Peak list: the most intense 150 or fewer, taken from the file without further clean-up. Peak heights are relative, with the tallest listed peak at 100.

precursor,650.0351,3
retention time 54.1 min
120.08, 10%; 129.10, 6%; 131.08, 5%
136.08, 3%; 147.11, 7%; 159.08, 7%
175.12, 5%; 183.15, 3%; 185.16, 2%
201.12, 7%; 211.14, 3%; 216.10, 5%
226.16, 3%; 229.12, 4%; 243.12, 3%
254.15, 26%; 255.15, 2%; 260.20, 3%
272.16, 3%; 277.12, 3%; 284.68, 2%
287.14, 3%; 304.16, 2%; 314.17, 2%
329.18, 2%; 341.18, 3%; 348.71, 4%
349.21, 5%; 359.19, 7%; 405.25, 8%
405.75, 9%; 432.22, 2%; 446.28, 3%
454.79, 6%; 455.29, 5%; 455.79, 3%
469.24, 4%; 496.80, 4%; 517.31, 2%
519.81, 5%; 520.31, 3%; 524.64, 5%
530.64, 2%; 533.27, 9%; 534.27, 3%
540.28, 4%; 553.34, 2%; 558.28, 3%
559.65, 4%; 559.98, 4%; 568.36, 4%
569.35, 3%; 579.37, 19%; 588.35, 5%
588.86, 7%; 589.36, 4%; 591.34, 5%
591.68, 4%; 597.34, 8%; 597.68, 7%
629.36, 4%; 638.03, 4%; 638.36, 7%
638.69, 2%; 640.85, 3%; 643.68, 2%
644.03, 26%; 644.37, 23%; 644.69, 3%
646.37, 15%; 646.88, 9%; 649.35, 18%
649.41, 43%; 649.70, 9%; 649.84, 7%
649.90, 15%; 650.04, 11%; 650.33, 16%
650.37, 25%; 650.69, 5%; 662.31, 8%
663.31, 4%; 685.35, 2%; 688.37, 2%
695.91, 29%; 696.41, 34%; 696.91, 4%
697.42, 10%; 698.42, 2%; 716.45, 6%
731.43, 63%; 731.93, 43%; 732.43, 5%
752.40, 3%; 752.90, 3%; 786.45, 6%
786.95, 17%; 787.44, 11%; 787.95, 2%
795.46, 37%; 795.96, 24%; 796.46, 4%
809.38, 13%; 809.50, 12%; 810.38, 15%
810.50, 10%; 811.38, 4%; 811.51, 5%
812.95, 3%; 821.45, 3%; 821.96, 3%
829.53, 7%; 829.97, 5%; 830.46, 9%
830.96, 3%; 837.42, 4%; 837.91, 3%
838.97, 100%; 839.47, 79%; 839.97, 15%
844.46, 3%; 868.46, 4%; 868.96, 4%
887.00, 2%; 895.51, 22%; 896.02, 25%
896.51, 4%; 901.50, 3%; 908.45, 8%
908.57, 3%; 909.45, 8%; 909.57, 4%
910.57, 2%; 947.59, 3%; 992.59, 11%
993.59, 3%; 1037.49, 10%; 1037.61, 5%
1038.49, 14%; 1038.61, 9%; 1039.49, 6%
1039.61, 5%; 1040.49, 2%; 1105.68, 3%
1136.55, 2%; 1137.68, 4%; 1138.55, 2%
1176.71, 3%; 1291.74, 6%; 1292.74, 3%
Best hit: GTLSQAVDALYIKAAWLK 99%
Formula: C91H146N22O25; Intensity explained: 64%; Cleavages seen: 16 of 17
Peak identities:
129.10,y1-H2O
131.08,a2
136.08,imm. Y
147.11,y1
159.08,b2
201.12,int(LS)
216.10,int(SQ)
254.15,b3-H2O
255.15,b3-H2O iso1
260.20,y2
272.16,b3
287.14,int(SQA)
329.18,int(LSQ)
341.18,b4-H2O
359.19,b4
405.25,int(YIK)
446.28,y3
469.24,b5-H2O
496.80,y8 2+
517.31,y4
540.28,b6-H2O
553.34,y9 2+
558.28,b6
559.65,y15 3+
559.98,y15 3+ iso1
588.35,y5
588.86,y10 2+
589.36,y10 2+ iso1
597.34,y16 3+
597.68,y16 3+ iso1
644.03,prec-H2O 3+
644.37,prec-H2O 3+ iso1
646.37,y11 2+
646.88,y11 2+ iso1
650.04,prec 3+
650.37,prec 3+ iso1
695.91,y12 2+
696.41,y12 2+ iso1
696.91,y12 2+ iso2
716.45,y6
731.43,y13 2+
731.93,y13 2+ iso1
732.43,y13 2+ iso2
786.45,y14-H2O 2+
786.95,y14-NH3 2+
787.44,y14-NH3 2+ iso1
787.95,y14-NH3 2+ iso2
795.46,y14 2+
795.96,y14 2+ iso1
796.46,y14 2+ iso2
829.53,y7
829.97,y15-H2O 2+
830.46,y15-NH3 2+
830.96,y15-NH3 2+ iso1
838.97,y15 2+
839.47,y15 2+ iso1
839.97,y15 2+ iso2
887.00,y16-NH3 2+
895.51,y16 2+
896.02,y16 2+ iso1
896.51,y16 2+ iso2
901.50,b17 2+
992.59,y8
993.59,y8 iso1
1105.68,y9
1176.71,y10
1291.74,y11
1292.74,y11 iso1

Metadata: Acquired with HCD fragmentation. No biological sample was used; the peptides were synthesised.